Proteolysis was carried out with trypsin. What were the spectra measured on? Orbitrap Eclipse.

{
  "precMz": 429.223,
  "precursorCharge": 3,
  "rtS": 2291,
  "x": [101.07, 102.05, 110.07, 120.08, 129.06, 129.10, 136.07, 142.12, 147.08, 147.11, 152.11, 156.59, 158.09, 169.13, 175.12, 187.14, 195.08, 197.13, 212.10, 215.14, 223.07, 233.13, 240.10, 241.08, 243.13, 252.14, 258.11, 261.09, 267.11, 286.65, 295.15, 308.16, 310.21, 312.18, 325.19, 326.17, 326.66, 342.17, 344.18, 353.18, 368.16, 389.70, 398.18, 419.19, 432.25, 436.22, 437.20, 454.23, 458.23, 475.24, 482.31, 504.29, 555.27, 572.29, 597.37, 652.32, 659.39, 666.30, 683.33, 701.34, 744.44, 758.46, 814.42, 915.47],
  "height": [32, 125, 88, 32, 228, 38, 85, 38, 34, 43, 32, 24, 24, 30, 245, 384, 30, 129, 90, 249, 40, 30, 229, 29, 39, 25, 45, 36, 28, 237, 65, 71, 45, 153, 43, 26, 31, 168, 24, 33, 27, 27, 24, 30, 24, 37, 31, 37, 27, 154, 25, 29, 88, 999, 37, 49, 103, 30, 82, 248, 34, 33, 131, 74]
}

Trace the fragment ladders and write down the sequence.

The precursor, m/z 429.223 with charge state 3+, has neutral mass 1284.647 Da.

y ladder, read from the C-terminal end, beginning with water plus a proton (19.018):
y1 175.12: +156.10 = R
y2 312.18: +137.06 = H
y3 475.24: +163.06 = Y
y4 572.29: +97.05 = P
y5 701.34: +129.05 = E
y6 814.42: +113.08 = L/I
y7 915.47: +101.05 = T
Delta (MH+ - last y): 370.18 = an open gap

So far the sequence reads [gap 370.18]TLEPYHR, with masses in place of the unread parts. Leu and Ile weigh the same, so both are written L.

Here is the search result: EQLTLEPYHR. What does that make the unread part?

370.18 = EQL (calculated 370.185)
Total: 1284.646 Da calculated, 1284.647 Da from the precursor.

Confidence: almost certain, 99%
Annotated peaks:
101.07 immonium Q
102.05 a1
110.07 immonium H
136.07 immonium Y
156.59 y2²⁺
158.09 y1-NH3
175.12 y1
187.14 int. LT-CO
197.13 int. LT-H2O
215.14 int. LT
240.10 b2-H2O
241.08 b2-NH3
243.13 int. LE
258.11 b2
286.65 y4²⁺
295.15 y2-NH3
312.18 y2
326.17 int. TLE-H2O
342.17 y5-H2O²⁺
344.18 int. TLE
353.18 b3-H2O
398.18 int. PYH
454.23 b4-H2O
458.23 y7²⁺
475.24 y3
555.27 y4-NH3
572.29 y4
683.33 y5-H2O
701.34 y5
814.42 y6
915.47 y7